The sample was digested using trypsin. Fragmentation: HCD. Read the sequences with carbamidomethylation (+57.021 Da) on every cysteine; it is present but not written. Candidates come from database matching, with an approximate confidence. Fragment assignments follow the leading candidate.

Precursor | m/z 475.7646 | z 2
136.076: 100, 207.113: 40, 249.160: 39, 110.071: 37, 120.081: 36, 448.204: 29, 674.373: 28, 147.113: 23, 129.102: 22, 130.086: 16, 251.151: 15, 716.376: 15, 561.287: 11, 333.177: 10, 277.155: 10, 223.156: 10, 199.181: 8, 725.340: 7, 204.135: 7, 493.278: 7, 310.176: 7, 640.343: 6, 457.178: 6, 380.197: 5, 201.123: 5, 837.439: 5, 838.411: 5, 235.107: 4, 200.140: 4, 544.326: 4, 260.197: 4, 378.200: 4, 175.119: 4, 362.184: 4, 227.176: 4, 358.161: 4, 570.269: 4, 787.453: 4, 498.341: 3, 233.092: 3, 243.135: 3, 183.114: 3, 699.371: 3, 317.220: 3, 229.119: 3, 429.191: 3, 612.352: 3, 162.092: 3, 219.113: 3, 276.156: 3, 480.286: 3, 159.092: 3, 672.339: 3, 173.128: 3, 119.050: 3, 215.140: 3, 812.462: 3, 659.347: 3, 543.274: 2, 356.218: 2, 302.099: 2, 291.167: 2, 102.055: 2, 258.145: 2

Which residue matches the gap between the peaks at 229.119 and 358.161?
The spacing of 129.042 matches glutamate (E), whose residue mass is 129.043.

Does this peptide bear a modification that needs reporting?
No, there is none to report.

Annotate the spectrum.
147.113 y1+ +K; 204.135 y2+ +G; 317.220 y3+ +I; 480.286 y4+ +Y; 837.439 y7+ +DEL; 229.119 b2+ +LD; 358.161 b3+ +E; 129.102 y1-H2O+; 130.086 y1-NH3+; 201.123 a2+; 102.055 imm E; 136.076 imm Y

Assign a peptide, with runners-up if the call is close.
LDELYIGK
Estimated confidence: probable
Other candidates: n/a
Probable co-eluting peptide: HLEIFYK (2+, m/z 475.26): 251.151 b2+; 310.176 y2+; 380.197 b3+; 493.278 b4+; 699.371 y5+; 812.462 y6+